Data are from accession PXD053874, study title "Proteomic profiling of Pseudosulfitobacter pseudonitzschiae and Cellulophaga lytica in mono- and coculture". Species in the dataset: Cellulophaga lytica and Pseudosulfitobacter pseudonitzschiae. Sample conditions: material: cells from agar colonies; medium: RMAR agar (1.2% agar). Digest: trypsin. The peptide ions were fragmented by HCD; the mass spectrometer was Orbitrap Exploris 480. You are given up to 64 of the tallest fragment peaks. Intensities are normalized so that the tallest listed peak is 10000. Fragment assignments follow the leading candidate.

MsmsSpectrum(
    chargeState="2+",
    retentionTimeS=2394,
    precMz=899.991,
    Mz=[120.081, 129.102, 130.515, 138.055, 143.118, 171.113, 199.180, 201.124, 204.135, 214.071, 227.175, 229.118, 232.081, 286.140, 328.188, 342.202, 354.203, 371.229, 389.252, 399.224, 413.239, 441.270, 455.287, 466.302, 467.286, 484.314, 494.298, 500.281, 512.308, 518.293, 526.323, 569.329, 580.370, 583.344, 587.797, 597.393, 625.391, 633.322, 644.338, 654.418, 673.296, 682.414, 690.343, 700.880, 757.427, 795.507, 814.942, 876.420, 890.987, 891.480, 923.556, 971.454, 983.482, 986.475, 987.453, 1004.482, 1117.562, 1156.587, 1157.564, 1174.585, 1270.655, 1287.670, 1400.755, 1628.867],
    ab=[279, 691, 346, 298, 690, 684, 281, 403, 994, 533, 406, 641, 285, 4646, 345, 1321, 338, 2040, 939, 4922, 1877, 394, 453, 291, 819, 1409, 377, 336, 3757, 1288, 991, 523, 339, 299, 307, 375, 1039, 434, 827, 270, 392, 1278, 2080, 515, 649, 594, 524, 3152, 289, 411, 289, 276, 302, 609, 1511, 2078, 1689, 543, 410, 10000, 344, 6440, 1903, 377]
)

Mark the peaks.
- 204.135: y2 +GK
- 389.252: y4 +GK
- 518.293: y5 +E
- 633.322: y6 +D
- 690.343: y7 +G
- 876.420: y8 +W
- 1004.482: y9 +Q
- 1117.562: y10 +L
- 1174.585: y11 +G
- 587.797: y11(2+)
- 1287.670: y12 +L
- 644.338: y12(2+)
- 1400.755: y13 +L
- 700.880: y13(2+)
- 757.427: y14(2+) +L
- 1628.867: y15 +D
- 814.942: y15(2+)
- 171.113: b2 +AV
- 286.140: b3 +D
- 399.224: b4 +L
- 512.308: b5 +L
- 625.391: b6 +L
- 682.414: b7 +G
- 923.556: b9 +LQ
- 129.102: y1-H2O
- 500.281: y5-H2O
- 986.475: y9-H2O
- 987.453: y9-NH3
- 1157.564: y11-NH3
- 494.298: b5-H2O
- 143.118: a2
- 371.229: a4
- 484.314: a5
- 597.393: a6
- 654.418: a7
- 890.987: parent-H2O(2+)
- 891.480: parent-NH3(2+)
- 199.180: int LL-CO
- 201.124: int DL-CO
- 227.175: int LL
- 229.118: int DL
- 328.188: int VDL
- 342.202: int DLL
- 441.270: int VDLL
- 455.287: int DLLL

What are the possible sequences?
AVDLLLGLQWGDEGKGK - 0.99

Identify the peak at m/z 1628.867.
m/z 1628.867: y15, the last 15 residues (DLLLGLQWGDEGKGK), charge 1+.

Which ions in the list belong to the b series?
b2, b3, b4, b5, b6, b7 and b9.